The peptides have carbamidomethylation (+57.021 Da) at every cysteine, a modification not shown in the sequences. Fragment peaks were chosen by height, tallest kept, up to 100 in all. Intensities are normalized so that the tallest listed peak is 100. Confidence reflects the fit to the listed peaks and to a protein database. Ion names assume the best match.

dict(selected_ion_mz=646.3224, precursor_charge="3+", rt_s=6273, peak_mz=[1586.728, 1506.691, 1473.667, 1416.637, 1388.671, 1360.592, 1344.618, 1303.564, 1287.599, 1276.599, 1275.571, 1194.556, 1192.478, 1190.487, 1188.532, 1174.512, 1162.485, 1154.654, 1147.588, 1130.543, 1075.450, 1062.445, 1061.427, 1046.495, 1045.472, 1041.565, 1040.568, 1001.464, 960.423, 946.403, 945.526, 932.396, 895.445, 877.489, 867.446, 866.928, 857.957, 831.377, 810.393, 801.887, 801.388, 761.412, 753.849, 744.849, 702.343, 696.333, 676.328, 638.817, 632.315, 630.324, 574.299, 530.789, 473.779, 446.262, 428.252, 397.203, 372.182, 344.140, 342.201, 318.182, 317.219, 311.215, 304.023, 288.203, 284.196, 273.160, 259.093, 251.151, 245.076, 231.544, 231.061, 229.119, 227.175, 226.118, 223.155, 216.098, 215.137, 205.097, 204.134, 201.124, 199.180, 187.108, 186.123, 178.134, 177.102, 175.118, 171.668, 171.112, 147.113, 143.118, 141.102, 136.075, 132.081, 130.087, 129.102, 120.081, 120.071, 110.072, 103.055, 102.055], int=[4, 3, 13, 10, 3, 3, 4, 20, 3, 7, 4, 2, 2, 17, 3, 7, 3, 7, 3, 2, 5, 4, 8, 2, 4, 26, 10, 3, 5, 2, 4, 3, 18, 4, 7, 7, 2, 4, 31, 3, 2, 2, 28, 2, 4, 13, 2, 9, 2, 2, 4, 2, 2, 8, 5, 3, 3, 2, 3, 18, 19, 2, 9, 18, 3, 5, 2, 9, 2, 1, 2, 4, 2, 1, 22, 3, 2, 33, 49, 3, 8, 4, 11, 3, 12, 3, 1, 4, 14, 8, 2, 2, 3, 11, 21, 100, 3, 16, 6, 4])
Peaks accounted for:
- 102.055: imm. E
- 120.081: imm. F
- 129.102: y1-H2O
- 130.087: y1-NH3
- 143.118: int(GL-CO)
- 147.113: y1
- 171.112: int(GL)
- 177.102: a2
- 186.123: y2-H2O
- 187.108: y2-NH3
- 199.180: int(LL-CO)
- 201.124: int(LD-CO)
- 204.134: y2
- 205.097: b2
- 215.137: int(TL)
- 227.175: int(LL)
- 229.119: int(LD)
- 231.061: int(DD)
- 245.076: int(DE)
- 259.093: int(EE)
- 284.196: int(GLL)
- 317.219: y3
- 318.182: b3
- 342.201: int(LLD)
- 428.252: y4-H2O
- 446.262: y4
- 530.789: y9++
- 574.299: y10++
- 638.817: y11++
- 696.333: y12++
- 744.849: y13-H2O++
- 753.849: y13++
- 801.388: y14-H2O++
- 801.887: y14-H2O++ M+1
- 810.393: y14++
- 866.928: y15++
- 895.445: y16++
- 1147.588: y10
- 1506.691: y13
Matches:
- FGLLDDESDRTLEEIGK (secure, 99%)
Calculated mass: 1935.9426 Da
Precursor error: +1.5 ppm
Intensity explained: 58%
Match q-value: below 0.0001
Protein match: RNA polymerase sigma factor SigA (rpoD, A0AAI8MLS5)
Protein positions: 572-588
Residues the ladder does not order: D9-E13

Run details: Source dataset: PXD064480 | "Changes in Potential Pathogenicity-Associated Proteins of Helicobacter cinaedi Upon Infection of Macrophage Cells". The sample derives from Helicobacter cinaedi CCUG 18818 = ATCC BAA-847. Sample conditions: strain: ATCC BAA-847. Protease: trypsin. Note that the instrument was Q Exactive HF.